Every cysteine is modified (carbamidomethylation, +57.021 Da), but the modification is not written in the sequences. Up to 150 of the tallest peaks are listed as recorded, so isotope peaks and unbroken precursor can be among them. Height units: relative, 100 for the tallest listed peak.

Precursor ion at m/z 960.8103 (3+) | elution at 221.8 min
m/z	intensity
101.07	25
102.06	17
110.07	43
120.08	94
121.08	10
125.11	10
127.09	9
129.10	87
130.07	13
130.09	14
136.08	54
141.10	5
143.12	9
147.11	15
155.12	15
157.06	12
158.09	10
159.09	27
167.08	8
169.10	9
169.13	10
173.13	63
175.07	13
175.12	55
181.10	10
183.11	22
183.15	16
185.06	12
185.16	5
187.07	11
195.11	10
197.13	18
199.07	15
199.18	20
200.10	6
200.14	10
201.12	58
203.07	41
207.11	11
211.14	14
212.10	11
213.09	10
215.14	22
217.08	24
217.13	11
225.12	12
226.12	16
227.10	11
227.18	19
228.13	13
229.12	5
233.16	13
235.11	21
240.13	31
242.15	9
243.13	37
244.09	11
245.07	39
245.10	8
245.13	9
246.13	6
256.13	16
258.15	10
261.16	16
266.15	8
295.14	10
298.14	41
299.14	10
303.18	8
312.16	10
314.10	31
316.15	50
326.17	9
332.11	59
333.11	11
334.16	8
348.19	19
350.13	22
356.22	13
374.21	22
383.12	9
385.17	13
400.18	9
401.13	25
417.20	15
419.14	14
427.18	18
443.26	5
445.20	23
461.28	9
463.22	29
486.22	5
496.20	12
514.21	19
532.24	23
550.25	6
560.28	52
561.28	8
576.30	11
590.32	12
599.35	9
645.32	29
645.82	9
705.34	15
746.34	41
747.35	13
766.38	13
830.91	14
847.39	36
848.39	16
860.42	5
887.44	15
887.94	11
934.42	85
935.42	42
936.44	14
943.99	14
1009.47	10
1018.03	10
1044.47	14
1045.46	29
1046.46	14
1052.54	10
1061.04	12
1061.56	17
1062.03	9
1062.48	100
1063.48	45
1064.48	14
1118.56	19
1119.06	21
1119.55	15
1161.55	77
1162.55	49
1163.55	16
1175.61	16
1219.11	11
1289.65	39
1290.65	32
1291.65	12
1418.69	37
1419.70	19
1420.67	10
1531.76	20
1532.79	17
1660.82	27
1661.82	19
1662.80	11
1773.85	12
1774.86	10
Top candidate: LSDESLDSFLIELEKVQSTGEGEAQR
Match probability: 99%
Modifications: none
Theoretical neutral mass: 2879.4036 Da
Error: +1.9 ppm
Cleavages seen: 21 of 25
Protein: Protein FAM91A1 (FAM91A1, Q658Y4)
Position in protein: 412-437
Protein's organism: Homo sapiens
Measured neutral mass: 2879.409 Da
Marked peaks:
- 101.07: imm(Q)
- 102.06: imm(E)
- 120.08: imm(F)
- 121.08: imm(F)+i
- 158.09: y1-17
- 173.13: a2
- 175.07: internal-SD-28
- 175.12: y1
- 183.11: b2-18
- 185.06: internal-SD-18
- 187.07: internal-GE
- 199.07: internal-ES-18
- 199.18: internal-LI-28
- 200.10: internal-AQ
- 200.14: internal-VQ-28
- 201.12: b2
- 203.07: internal-SD
- 207.11: internal-SF-28
- 215.14: internal-IE-28
- 217.08: internal-ES
- 225.12: internal-IE-18
- 227.18: internal-LI
- 228.13: internal-VQ
- 229.12: internal-LD
- 233.16: internal-FL-28
- 235.11: internal-SF
- 240.13: internal-EK-18
- 243.13: internal-IE
- 244.09: internal-GEG
- 245.07: internal-DE
- 258.15: internal-EK
- 261.16: internal-FL
- 298.14: b3-18
- 299.14: b3-18+i
- 303.18: y2
- 314.10: internal-SDE-18
- 316.15: b3
- 332.11: internal-SDE
- 333.11: internal-SDE+i
- 348.19: internal-SFL
- 350.13: internal-DSF
- 356.22: internal-LIE
- 374.21: y3
- 419.14: internal-SDES
- 427.18: b4-18
- 443.26: internal-KVQS
- 445.20: b4
- 461.28: internal-SFLI
- 463.22: internal-LDSF
- 486.22: y4-17
- 514.21: b5-18
- 532.24: b5
- 560.28: y5
- 561.28: y5+i
- 645.32: y12^2
- 645.82: y12^2+i
- 746.34: y7
- 747.35: y7+i
- 766.38: y14^2
- 830.91: y15^2
- 847.39: y8
- 848.39: y8+i
- 860.42: b15^2
- 887.44: y16^2
- 887.94: y16^2+i
- 934.42: y9
- 935.42: y9+i
- 943.99: y17^2
- 1044.47: y10-18
- 1045.46: y10-17
- 1046.46: y10-17+i
- 1052.54: y19-17^2
- 1061.04: y19^2
- 1062.48: y10
- 1063.48: y10+i
- 1064.48: y10+2i
- 1118.56: y20^2
- 1119.06: y20^2+i
- 1119.55: y20^2+2i
- 1161.55: y11
- 1162.55: y11+i
- 1163.55: y11+2i
- 1289.65: y12
- 1290.65: y12+i
- 1291.65: y12+2i
- 1418.69: y13
- 1419.70: y13+i
- 1531.76: y14
- 1660.82: y15
- 1661.82: y15+i

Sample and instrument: This one is from Homo sapiens. Experimental condition: strain: ZR-75-1; material: cultured breast cancer cells; health: breast carcinoma cell line; method: label-free LC-MS/MS, Q Exactive. Protein cleavage by trypsin. The peptide ions were fragmented by HCD.